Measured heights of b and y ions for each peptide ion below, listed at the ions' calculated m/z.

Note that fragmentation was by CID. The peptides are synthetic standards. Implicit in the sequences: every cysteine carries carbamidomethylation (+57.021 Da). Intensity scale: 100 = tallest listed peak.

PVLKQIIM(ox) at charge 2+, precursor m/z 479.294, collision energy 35
<peaks>
166.053 / 26 (y(1))
197.128 / 29 (b(2))
279.137 / 22 (y(2))
310.213 / 8 (b(3))
340.229 / 1 (b(6)++)
392.221 / 3 (y(3))
396.771 / 11 (b(7)++)
430.767 / 2 (y(7)++)
438.307 / 7 (b(4))
520.280 / 5 (y(4))
566.366 / 4 (b(5))
648.375 / 22 (y(5))
679.450 / 26 (b(6))
761.459 / 100 (y(6))
792.534 / 61 (b(7))
860.527 / 8 (y(7))
</peaks>

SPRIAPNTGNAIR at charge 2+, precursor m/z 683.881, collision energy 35
<peaks>
288.203 / 3 (y(2))
311.687 / 3 (b(6)++)
341.193 / 16 (b(3))
359.240 / 3 (y(3))
419.233 / 4 (b(8)++)
421.728 / 5 (y(8)++)
447.743 / 1 (b(9)++)
454.277 / 9 (b(4))
457.246 / 3 (y(9)++)
473.283 / 3 (y(4))
504.765 / 6 (b(10)++)
513.788 / 3 (y(10)++)
525.314 / 39 (b(5))
530.305 / 9 (y(5))
540.283 / 19 (b(11)++)
591.839 / 49 (y(11)++)
596.825 / 9 (b(12)++)
622.367 / 5 (b(6))
631.352 / 14 (y(6))
640.365 / 22 (y(12)++)
736.410 / 8 (b(7))
745.395 / 4 (y(7))
837.458 / 6 (b(8))
842.448 / 100 (y(8))
894.479 / 5 (b(9))
913.485 / 70 (y(9))
1008.522 / 10 (b(10))
1026.569 / 57 (y(10))
1079.559 / 21 (b(11))
1192.643 / 34 (b(12))
</peaks>

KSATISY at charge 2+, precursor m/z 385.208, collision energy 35
<peaks>
182.081 / 58 (y(1))
216.134 / 2 (b(2))
251.155 / 4 (b(5)++)
269.113 / 54 (y(2))
287.171 / 4 (b(3))
294.671 / 5 (b(6)++)
483.245 / 7 (y(4))
501.303 / 64 (b(5))
554.282 / 2 (y(5))
588.335 / 100 (b(6))
</peaks>

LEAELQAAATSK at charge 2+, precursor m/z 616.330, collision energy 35
<peaks>
234.145 / 6 (y(2))
243.134 / 32 (b(2))
314.171 / 15 (b(3))
335.193 / 20 (y(3))
395.227 / 3 (y(8)++)
406.230 / 29 (y(4))
443.214 / 19 (b(4))
459.748 / 1 (y(9)++)
477.267 / 28 (y(5))
495.267 / 12 (y(10)++)
548.304 / 44 (y(6))
556.298 / 19 (b(5))
559.788 / 4 (y(11)++)
676.362 / 56 (y(7))
684.356 / 15 (b(6))
755.393 / 14 (b(7))
789.446 / 50 (y(8))
826.430 / 20 (b(8))
897.468 / 16 (b(9))
918.489 / 25 (y(9))
989.526 / 100 (y(10))
998.515 / 6 (b(10))
1085.547 / 2 (b(11))
1118.569 / 4 (y(11))
</peaks>

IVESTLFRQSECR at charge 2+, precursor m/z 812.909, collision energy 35
<peaks>
335.150 / 48 (y(2))
342.202 / 3 (b(3))
418.196 / 1 (y(6)++)
464.192 / 2 (y(3))
491.730 / 2 (y(7)++)
530.282 / 2 (b(5))
548.272 / 4 (y(8)++)
551.224 / 8 (y(4))
581.317 / 3 (b(10)++)
598.796 / 4 (y(9)++)
642.312 / 100 (y(10)++)
679.283 / 16 (y(5))
706.833 / 6 (y(11)++)
725.853 / 1 (b(12)++)
756.367 / 6 (y(12)++)
835.384 / 1 (y(6))
946.536 / 12 (b(8))
982.452 / 2 (y(7))
1074.594 / 5 (b(9))
1161.626 / 8 (b(10))
1290.669 / 73 (b(11))
1450.699 / 9 (b(12))
</peaks>

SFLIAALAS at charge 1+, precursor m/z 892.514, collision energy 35
<peaks>
532.313 / 3 (b(5))
603.350 / 21 (b(6))
716.434 / 49 (b(7))
787.471 / 100 (b(8))
</peaks>

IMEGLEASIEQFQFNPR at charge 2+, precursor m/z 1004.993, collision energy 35
<peaks>
374.174 / 1 (b(3))
386.215 / 24 (y(3))
533.283 / 35 (y(4))
544.280 / 3 (b(5))
633.317 / 2 (y(10)++)
661.342 / 42 (y(5))
668.836 / 1 (y(11)++)
673.323 / 8 (b(6))
744.360 / 17 (b(7))
789.899 / 3 (y(13)++)
808.410 / 50 (y(6))
818.410 / 3 (y(14)++)
831.392 / 12 (b(8))
882.931 / 7 (y(15)++)
936.469 / 46 (y(7))
944.476 / 24 (b(9))
948.451 / 10 (y(16)++)
1065.511 / 100 (y(8))
1073.518 / 18 (b(10))
1178.595 / 24 (y(9))
1201.577 / 24 (b(11))
1265.627 / 57 (y(10))
1336.664 / 37 (y(11))
1348.645 / 21 (b(12))
1465.707 / 22 (y(12))
1476.704 / 23 (b(13))
1578.791 / 2 (y(13))
1623.772 / 31 (b(14))
1635.812 / 4 (y(14))
1737.815 / 52 (b(15))
1764.855 / 2 (y(15))
1834.868 / 3 (b(16))
</peaks>

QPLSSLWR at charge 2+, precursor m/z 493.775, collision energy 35
<peaks>
175.119 / 20 (y(1))
361.198 / 100 (y(2))
381.219 / 60 (y(6)++)
474.282 / 50 (y(3))
561.314 / 70 (y(4))
648.346 / 50 (y(5))
761.430 / 10 (y(6))
</peaks>